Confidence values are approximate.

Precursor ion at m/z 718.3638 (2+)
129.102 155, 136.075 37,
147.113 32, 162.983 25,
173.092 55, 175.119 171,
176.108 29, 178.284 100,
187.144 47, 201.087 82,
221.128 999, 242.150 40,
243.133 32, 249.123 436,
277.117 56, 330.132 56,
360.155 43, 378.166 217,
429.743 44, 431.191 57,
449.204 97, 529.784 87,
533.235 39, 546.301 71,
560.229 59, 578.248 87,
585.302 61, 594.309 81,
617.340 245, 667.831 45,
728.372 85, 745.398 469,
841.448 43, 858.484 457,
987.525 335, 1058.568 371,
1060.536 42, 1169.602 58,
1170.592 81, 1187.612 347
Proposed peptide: TFEAEIQANKER
Conf.: 99%
Other possibilities: none
Modified residues: none
Chemical formula: C61H98N18O22
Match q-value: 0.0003
Measured neutral mass: 1434.713 Da
Annotation: 175.12 [y1] | 546.30 [y4] | 617.34 [y5] | 745.40 [y6] | 858.48 [y7] | 429.74 [y7++] | 987.53 [y8] | 1058.57 [y9] | 529.78 [y9++] | 1187.61 [y10] | 594.31 [y10++] | 667.83 [y11++] | 249.12 [b2] | 378.17 [b3] | 449.20 [b4] | 578.25 [b5] | 728.37 [y6-NH3] | 841.45 [y7-NH3] | 1169.60 [y10-H2O] | 1170.59 [y10-NH3] | 585.30 [y10-H2O++] | 360.16 [b3-H2O] | 431.19 [b4-H2O] | 560.23 [b5-H2O] | 221.13 [a2] | 173.09 [internal-EA-CO] | 201.09 [internal-EA] | 242.15 [internal-IQ] | 243.13 [internal-EI] | 277.12 [internal-FE] | 330.13 [internal-EAE]

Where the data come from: Sample details: organism: Dichocoenia stokesii; material: coral nubbin (tissue with skeleton). Protease for the digest: trypsin. Acquisition instrument: Orbitrap Fusion Lumos.